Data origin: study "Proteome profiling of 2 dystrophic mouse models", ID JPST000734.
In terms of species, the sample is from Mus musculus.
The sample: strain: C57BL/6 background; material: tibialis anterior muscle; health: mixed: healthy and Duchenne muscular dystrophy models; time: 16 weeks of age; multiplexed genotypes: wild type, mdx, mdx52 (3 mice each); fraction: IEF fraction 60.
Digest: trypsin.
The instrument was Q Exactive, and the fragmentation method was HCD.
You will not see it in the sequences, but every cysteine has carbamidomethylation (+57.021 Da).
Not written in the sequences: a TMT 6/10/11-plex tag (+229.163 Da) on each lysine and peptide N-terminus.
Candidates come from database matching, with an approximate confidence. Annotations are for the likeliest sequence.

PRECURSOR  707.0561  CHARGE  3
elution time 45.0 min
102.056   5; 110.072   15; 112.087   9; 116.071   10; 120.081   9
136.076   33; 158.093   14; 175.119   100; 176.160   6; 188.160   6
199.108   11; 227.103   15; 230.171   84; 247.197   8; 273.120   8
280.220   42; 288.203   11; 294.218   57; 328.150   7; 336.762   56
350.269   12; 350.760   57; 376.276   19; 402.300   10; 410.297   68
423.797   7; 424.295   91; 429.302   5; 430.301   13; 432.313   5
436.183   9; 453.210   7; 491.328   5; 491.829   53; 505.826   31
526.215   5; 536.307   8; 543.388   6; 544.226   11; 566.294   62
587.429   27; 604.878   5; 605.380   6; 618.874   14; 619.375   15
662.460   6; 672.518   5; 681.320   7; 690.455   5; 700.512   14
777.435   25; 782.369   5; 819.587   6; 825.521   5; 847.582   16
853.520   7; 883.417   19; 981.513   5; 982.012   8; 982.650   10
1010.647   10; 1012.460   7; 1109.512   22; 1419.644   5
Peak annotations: 102.056 is imm. E; 112.087 is imm. R-NH3; 120.081 is imm. F; 136.076 is imm. Y; 158.093 is y1-NH3; 175.119 is y1; 199.108 is int. PE-CO; 227.103 is int. PE; 230.171 is intact tag; 273.120 is y2-NH3; 294.218 is b1^2+; 328.150 is int. PET; 350.760 is b2^2+; 424.295 is b3^2+; 436.183 is y3-NH3; 453.210 is y3; 505.826 is b4^2+; 544.226 is int. PETTD; 566.294 is y4; 587.429 is b1; 618.874 is b6^2+; 619.375 is b6^2+ iso1; 672.518 is a2; 681.320 is y5; 700.512 is b2; 777.435 is b9^2+; 782.369 is y6; 819.587 is a3; 847.582 is b3; 883.417 is y7; 982.650 is a4; 1010.647 is b4; 1012.460 is y8; 1109.512 is y9; 1419.644 is y11
Proposed peptides:
#1 KIFYPETTDIYDR - 0.99
Mods: only the fixed ones
Molecular formula: C93[13C]8H153N19[15N]2O28
Precursor error: +2.9 ppm
Backbone bonds with an ion: 11 of 12
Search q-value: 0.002
Cleavage: one end was not made by the enzyme